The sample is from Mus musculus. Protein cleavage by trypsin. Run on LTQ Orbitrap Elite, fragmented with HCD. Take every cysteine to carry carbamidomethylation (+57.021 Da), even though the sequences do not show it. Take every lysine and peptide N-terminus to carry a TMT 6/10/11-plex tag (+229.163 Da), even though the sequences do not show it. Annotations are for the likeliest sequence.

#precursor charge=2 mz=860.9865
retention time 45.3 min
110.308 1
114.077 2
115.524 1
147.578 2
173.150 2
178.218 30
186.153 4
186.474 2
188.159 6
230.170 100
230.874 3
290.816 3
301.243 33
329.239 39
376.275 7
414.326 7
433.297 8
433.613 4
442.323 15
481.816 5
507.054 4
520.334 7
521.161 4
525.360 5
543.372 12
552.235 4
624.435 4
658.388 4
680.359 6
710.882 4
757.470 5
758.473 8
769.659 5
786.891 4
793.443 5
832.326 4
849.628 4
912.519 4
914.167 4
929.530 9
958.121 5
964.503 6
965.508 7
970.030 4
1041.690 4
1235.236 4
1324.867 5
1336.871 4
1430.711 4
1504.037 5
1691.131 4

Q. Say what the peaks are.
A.
cleaved tag: 230.170
b1: 329.239
a1: 301.243
b2: 442.323
b3: 543.372
y2: 433.297
y3: 520.334
y1: 376.275
a2: 414.326
y7 isotope: 965.508
y4: 680.359
y7: 964.503
b5: 757.470
b3-H2O: 525.360
y5: 793.443
b4-H2O: 624.435

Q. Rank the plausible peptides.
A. VITVDGNICSGK
ID confidence: 0.99

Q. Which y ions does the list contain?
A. y1, y2, y3, y4, y5 and y7.